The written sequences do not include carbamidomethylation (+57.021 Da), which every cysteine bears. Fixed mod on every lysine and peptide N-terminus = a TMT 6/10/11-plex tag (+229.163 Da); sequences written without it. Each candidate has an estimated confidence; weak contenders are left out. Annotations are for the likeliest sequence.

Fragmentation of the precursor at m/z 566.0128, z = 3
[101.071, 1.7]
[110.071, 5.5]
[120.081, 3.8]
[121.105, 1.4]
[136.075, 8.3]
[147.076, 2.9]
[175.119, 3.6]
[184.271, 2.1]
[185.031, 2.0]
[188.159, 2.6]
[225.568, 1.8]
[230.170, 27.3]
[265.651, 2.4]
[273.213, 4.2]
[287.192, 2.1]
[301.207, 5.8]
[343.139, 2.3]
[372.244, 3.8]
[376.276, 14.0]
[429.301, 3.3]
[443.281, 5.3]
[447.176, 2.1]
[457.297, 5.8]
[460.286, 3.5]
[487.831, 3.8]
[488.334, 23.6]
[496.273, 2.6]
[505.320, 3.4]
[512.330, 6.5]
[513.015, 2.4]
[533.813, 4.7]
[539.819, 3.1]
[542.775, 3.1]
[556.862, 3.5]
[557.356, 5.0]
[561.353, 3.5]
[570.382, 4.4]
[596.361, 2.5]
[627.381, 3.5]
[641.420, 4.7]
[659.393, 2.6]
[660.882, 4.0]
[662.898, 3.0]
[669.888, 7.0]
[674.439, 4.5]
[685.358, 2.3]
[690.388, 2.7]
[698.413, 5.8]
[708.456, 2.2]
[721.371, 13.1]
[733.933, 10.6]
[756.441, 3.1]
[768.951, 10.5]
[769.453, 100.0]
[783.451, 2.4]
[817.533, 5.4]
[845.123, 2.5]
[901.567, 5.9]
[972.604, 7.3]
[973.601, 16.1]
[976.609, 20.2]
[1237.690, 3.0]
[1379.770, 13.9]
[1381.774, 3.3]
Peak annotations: imm(Y) = 136.075, tag ion = 230.170, a1 = 273.213, b1 = 301.207, b2 = 372.244, y1 = 376.276, b3 = 443.281, y4 2+ = 488.334, y2 = 505.320, b6 2+ = 539.819, b7 2+ = 596.361, y6 2+ = 627.381, b8 2+ = 660.882, y7 2+ = 662.898, y8 2+ = 698.413, b5 = 721.371
Candidates:
- AAAYDKLEK: secure
PTMs: only the fixed ones | Chemical formula: C69[13C]12H133N14[15N]3O21 | Calculated mass: 1695.0176 Da | Backbone bonds with an ion: 7 of 8 | Precursor neutral mass: 1695.017 Da

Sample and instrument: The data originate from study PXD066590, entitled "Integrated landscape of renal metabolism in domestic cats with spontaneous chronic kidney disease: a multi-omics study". The sample was obtained from Felis catus. Proteolysis: trypsin. Tandem mass spectra were obtained on Orbitrap Fusion Lumos.